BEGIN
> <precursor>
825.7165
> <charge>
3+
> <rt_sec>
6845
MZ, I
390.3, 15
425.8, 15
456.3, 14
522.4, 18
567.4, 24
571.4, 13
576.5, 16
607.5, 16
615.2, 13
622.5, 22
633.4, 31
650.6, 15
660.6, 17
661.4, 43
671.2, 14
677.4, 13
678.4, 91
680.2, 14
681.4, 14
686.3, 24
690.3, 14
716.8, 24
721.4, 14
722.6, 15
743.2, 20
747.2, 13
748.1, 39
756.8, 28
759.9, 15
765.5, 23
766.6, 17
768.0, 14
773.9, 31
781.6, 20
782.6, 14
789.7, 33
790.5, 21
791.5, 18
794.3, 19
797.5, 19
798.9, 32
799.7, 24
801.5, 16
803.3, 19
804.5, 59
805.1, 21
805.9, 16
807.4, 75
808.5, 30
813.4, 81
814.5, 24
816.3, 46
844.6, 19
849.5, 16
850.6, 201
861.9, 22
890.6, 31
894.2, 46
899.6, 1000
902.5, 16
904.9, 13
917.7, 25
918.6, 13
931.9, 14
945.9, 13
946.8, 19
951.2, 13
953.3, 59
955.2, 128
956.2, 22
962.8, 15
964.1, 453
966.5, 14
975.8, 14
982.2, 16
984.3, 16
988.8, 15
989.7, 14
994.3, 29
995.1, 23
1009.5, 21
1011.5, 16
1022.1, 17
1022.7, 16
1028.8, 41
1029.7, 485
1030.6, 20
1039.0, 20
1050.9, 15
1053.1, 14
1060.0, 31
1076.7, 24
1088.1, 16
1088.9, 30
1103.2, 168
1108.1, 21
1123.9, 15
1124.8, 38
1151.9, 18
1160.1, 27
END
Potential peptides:
* GVNFMEPGTEVYEGMIVGEHNR[+10.0083], probability 0.99
Elemental formula: C100[13C]6H161N25[15N]4O35S2 | Theoretical neutral mass: 2474.1234 Da | Matched intensity: 58% | Backbone bonds with an ion: 8 of 21 | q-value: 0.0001 | Protein match: Large ribosomal subunit assembly factor BipA (bipA, A0A0H3KC48) | Taxon: Staphylococcus aureus
Ion assignments:
  622.5 y5+
  850.6 y15++
  899.6 y16++
  964.1 y17++
  1029.7 y18++
  1103.2 y19++
  1160.1 y20++
  678.4 b6+
  1088.9 b20++
  813.4 y14-H2O++
  955.2 y17-H2O++

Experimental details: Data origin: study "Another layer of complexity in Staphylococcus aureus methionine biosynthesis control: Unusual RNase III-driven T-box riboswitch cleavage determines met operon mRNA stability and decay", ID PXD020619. The biological source of the sample is Staphylococcus aureus subsp. aureus str. Newman. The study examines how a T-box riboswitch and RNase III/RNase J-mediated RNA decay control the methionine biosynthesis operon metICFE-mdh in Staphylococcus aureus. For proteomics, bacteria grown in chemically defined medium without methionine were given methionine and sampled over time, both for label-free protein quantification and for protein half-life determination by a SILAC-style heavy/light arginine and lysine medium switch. The proteins underwent trypsin digestion. Ions fragmented via CID. Fragment m/z values are accurate only to about 0.5.